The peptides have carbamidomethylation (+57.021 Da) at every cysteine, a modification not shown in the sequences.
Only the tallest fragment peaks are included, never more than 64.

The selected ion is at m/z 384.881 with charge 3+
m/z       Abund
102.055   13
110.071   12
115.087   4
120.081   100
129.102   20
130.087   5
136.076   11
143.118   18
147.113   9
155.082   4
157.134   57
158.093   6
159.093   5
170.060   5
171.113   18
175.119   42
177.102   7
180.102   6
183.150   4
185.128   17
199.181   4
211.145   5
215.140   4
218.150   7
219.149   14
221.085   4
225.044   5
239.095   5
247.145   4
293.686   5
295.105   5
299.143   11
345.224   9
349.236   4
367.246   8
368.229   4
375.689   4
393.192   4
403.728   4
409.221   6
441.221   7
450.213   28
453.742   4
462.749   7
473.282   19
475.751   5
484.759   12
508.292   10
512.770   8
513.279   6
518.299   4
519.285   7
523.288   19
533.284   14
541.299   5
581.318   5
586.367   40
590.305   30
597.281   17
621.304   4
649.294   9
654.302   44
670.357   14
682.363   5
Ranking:
#1 M[Oxidation]PLIAAVHER	very low, 35%
#2 ALERANAHAAK via the M+1 peak	very low, 30%
Measured neutral mass: 1151.621 Da
Peak labels (top candidate):
imm. E: 102.055
imm. H: 110.071
y1-NH3: 158.093
y1: 175.119
y3: 441.221
y6: 682.363
Apparently also in the isolation window: LGFGAM[Oxidation]R/2 at m/z 384.20, with b2 171.113, y3 393.192, y4 450.213, y5 597.281, y6 654.302

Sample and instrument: Protein digestion was performed with trypsin. Instrument: Orbitrap Exploris 480 (fragmentation by HCD).